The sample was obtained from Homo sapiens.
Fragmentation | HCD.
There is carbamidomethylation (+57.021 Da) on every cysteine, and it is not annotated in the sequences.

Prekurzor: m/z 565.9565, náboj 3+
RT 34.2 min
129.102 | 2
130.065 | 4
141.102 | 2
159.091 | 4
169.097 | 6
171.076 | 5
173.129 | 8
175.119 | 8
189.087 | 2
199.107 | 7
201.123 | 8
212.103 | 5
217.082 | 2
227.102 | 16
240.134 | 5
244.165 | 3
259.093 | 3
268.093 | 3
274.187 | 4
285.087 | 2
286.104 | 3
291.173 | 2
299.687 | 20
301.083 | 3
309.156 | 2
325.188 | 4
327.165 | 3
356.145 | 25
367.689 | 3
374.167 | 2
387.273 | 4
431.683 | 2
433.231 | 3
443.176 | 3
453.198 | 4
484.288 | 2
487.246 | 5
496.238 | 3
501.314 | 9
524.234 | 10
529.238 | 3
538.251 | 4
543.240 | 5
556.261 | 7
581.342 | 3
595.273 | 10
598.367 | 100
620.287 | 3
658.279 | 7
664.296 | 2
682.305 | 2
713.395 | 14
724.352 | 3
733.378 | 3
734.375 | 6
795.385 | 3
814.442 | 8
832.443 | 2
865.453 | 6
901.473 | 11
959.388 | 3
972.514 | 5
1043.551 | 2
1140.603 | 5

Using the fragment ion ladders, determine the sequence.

The neutral mass is 1694.848 Da for the 3+ precursor at m/z 565.9565.

y series, reading in from the C-terminus, initial value water plus a proton (19.018):
y1 175.119: +156.101 = R
y2 274.187: +99.068 = V
y3 387.273: +113.086 = L/I
y4 501.314: +114.041 = N
y5 598.367: +97.053 = P
y6 713.395: +115.028 = D
y7 814.442: +101.047 = T
y8 901.473: +87.031 = S
y9 972.514: +71.041 = A
y10 1043.551: +71.037 = A
y11 1140.603: +97.052 = P
Subtracting the last y ion from MH+: 555.25 = a stretch of undetermined residues

b series (read from the N-terminus; start 1.007, a proton):
b2 201.123: +200.116 = a mass that would fit L/I + S, or T + V
b 556.261: +355.138 = a stretch of undetermined residues
b 724.352: +168.091 = a mass that would fit A + P
b 795.385: +71.033 = A

The steps fix {200.116}{355.138}PAASTDPNLVR, where a mass stands for residues that they leave open. Mass does not tell L from I, so L stands for either.

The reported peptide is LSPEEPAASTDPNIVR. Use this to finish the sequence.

LS weighs 200.116, for the gap of 200.116.
PEE weighs 355.138, for the gap of 355.138.
Calculated mass 1694.848 Da; observed 1694.848 Da.

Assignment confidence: 99%
Fragment assignments:
141.102,int(PA-CO)
169.097,int(PA)
171.076,int(ST-H2O)
173.129,a2
175.119,y1
189.087,int(ST)
199.107,int(PE-CO)
201.123,b2
212.103,int(PN)
217.082,int(TD)
227.102,int(PE)
240.134,int(PAA)
259.093,int(EE)
274.187,y2
291.173,y5-NH3++
299.687,y5++
325.188,int(PNI)
327.165,int(PAAS)
356.145,int(PEE)
387.273,y3
443.176,int(SPEE)
453.198,int(PEEP)
484.288,y4-NH3
501.314,y4
524.234,int(PEEPA)
538.251,b5-H2O
543.240,int(PAASTD)
556.261,b5
581.342,y5-NH3
595.273,int(PEEPAA)
598.367,y5
713.395,y6
724.352,b7
795.385,b8
814.442,y7
901.473,y8
972.514,y9
1043.551,y10
1140.603,y11